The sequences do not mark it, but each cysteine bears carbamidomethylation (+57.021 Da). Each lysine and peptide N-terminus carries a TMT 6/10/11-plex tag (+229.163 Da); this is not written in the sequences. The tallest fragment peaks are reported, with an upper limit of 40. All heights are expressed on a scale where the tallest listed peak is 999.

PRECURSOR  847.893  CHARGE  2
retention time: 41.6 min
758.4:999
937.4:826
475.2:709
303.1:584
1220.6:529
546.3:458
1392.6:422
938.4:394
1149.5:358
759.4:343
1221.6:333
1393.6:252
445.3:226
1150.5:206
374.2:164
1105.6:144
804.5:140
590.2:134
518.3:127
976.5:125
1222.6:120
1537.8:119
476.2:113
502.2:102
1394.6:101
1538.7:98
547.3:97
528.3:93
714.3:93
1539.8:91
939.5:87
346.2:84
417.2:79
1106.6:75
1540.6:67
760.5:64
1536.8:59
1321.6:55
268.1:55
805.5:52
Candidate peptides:
* GSATPDAFEDGDGAR [very high]
Modifications: only the fixed ones | Monoisotopic mass: 1693.7746 Da | Explained intensity: 86% | Bond coverage: 8 of 14 | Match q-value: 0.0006 | Stretches of unproven order: G1-S2, P5-D6, A7-F8, G11-D12, G13-R15
Peak labels: 303.1 -> y(3); 346.2 -> a(2); 374.2 -> b(2); 417.2 -> a(3); 445.3 -> b(3); 475.2 -> y(5); 476.2 -> y(5) 13C; 518.3 -> a(4); 528.3 -> b(4)-H2O; 546.3 -> b(4); 547.3 -> b(4) 13C; 590.2 -> y(6); 758.4 -> b(6); 759.4 -> b(6) 13C; 937.4 -> y(9); 938.4 -> y(9) 13C; 976.5 -> b(8); 1105.6 -> b(9); 1106.6 -> b(9) 13C; 1149.5 -> y(11); 1150.5 -> y(11) 13C; 1220.6 -> b(10); 1221.6 -> b(10) 13C; 1321.6 -> y(13); 1392.6 -> b(12); 1393.6 -> b(12) 13C

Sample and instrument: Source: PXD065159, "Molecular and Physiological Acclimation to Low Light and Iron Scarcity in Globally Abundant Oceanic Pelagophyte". Biological source: Pelagomonas calceolata. Digested with trypsin. Fragmentation was carried out by CID, with LTQ Orbitrap Velos as the instrument. Expect fragment mass errors of up to 0.5 m/z.